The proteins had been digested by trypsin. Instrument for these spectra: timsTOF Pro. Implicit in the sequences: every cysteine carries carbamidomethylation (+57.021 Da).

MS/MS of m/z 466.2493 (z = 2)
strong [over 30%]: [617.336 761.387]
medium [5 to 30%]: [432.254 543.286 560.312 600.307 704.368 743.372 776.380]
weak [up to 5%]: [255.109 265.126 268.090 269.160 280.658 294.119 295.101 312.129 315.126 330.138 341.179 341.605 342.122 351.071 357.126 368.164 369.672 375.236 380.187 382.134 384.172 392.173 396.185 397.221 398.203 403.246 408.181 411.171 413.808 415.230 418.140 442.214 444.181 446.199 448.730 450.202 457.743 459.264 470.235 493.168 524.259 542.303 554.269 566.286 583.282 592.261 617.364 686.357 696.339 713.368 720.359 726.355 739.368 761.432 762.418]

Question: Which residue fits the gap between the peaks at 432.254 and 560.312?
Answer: For a gap of 128.058, the match is glutamine (Q), with residue mass 128.059.

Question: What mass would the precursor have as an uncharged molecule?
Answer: Neutral mass = 2 × (m/z − 1.00728) = 930.484 Da.

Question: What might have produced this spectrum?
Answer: GLGSGQGSIR [almost certain, 99%]

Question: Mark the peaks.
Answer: 761.387 -> y8, 617.336 -> y6, 704.368 -> y7, 743.372 -> y8-18, 560.312 -> y5, 432.254 -> y4, 543.286 -> y5-17, 600.307 -> y6-17, 415.230 -> y4-17, 542.303 -> y5-18, 686.357 -> y7-18, 375.236 -> y3, 330.138 -> internal-GSGQ, 280.658 -> y5^2, 457.743 -> prec-17^2, 739.368 -> b9-18

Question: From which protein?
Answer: Hyphally regulated cell wall protein 1-like isoform X14 (LOC113070964, A0A6P6MVW5, Carassius auratus), residues 225 to 234.

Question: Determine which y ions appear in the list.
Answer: y3, y4, y5, y6, y7 and y8.

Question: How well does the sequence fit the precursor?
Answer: The calculated m/z comes out at 466.2514, for an error of -4.6 ppm.